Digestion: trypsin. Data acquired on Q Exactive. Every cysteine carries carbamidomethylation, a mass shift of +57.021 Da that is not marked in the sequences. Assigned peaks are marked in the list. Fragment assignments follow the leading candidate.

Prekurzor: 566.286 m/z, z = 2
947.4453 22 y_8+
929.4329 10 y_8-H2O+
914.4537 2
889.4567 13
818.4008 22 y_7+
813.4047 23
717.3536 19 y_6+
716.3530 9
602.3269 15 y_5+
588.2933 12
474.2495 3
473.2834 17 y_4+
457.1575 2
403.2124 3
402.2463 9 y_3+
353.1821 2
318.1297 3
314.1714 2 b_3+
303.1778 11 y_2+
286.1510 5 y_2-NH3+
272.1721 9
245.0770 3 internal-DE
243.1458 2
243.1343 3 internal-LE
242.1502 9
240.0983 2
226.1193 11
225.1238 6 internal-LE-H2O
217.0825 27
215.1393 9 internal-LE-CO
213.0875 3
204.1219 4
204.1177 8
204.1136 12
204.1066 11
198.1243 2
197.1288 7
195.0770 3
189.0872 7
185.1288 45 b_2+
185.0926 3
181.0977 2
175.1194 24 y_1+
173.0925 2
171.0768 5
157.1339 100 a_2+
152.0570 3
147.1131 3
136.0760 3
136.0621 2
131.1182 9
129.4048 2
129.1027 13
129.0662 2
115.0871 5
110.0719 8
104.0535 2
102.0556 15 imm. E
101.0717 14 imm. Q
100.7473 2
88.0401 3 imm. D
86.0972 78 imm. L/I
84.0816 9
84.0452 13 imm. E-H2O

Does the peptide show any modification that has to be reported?
No, nothing to report.

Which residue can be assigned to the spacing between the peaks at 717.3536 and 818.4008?
The residue mass of threonine (T) is 101.0477, which matches the gap of 101.0472.

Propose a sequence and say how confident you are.
1. ALETDEAVQR - 99%
Looks chimeric with: TDTPQNAMPR/2 at m/z 565.77, with 217.0825 is b_2+ | 272.1721 is y_2+ | 318.1297 is b_3+ | 403.2124 is y_3+ | 474.2495 is y_4+ | 588.2933 is y_5+ | 716.3530 is y_6+ | 813.4047 is y_7+ | 914.4537 is y_8+